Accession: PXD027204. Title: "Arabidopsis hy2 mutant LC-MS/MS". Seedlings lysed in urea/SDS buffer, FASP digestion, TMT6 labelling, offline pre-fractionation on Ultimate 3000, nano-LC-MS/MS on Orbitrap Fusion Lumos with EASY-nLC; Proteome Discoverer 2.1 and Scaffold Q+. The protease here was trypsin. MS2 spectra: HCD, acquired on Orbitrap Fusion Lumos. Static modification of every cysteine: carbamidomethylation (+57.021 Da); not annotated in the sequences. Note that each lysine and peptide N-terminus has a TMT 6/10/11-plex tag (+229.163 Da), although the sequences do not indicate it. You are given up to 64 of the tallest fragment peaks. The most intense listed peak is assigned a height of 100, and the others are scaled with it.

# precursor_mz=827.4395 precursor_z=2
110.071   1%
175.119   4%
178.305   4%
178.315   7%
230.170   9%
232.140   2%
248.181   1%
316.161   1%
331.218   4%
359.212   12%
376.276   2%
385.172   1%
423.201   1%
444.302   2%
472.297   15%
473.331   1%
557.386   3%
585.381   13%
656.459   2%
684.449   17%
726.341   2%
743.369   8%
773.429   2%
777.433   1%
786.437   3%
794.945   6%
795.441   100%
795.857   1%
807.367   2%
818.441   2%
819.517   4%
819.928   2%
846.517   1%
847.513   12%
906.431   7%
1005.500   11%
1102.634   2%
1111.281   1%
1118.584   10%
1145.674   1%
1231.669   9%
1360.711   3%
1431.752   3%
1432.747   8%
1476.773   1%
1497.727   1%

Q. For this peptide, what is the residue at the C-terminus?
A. Arginine, symbol R.

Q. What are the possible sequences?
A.
1. ELIVYPTGETM(+15.99)R 0.99

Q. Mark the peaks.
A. 795.441 is p-CH4SO++, 684.449 is b4, 472.297 is b2, 585.381 is b3, 359.212 is b1, 847.513 is b5, 1005.500 is y9-CH4SO, 1118.584 is y10-CH4SO, 1231.669 is b9, 230.170 is tag ion, 743.369 is y7-CH4SO, 906.431 is y8-CH4SO, 331.218 is a1, 819.517 is a5, 175.119 is y1, 557.386 is a3, 444.302 is a2, 1102.634 is b8, 656.459 is a4, 807.367 is y7, 818.441 is p-H2O++, 423.201 is y3, 385.172 is PTGE internal

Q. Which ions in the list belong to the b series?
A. b1, b2, b3, b4, b5, b8 and b9.

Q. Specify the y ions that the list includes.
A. y1, y3 and y7.